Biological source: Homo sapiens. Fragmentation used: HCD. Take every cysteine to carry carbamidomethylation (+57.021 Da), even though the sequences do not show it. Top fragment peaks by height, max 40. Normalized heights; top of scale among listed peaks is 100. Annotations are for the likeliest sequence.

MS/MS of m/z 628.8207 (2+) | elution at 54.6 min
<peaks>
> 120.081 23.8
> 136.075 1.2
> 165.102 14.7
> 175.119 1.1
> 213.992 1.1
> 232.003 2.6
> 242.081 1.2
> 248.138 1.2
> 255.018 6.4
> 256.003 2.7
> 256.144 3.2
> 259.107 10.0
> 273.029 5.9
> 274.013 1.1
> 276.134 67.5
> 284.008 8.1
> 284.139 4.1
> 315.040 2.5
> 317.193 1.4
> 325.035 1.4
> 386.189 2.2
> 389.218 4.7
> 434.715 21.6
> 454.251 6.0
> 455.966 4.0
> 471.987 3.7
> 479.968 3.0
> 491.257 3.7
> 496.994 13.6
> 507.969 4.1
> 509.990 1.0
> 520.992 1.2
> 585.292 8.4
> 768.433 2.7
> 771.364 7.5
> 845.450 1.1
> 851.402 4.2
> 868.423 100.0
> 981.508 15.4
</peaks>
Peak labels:
mz,ion
175.119,y1 +R
317.193,y3 +AA
454.251,y4 +H
585.292,y5 +M
771.364,y6 +W
386.189,y6++
868.423,y7 +P
434.715,y7++
981.508,y8 +I
491.257,y8++
276.134,b2 +FQ
389.218,b3 +I
851.402,y7-NH3
259.107,b2-NH3
248.138,a2
256.144,internal-PW-CO
284.139,internal-PW
120.081,imm F
Sequences that fit: {"FQIPWMHAAR": 0.99}
Modifications: none; Chemical formula: C59H85N17O12S; Mass error: -1.3 ppm; Backbone bonds with an ion: 7 of 9; From protein: Interferon regulatory factor 2 (IRF2, P14316); Taxon: Homo sapiens; Neutral mass: 1255.627 Da; Order not shown by the fragments: F1-Q2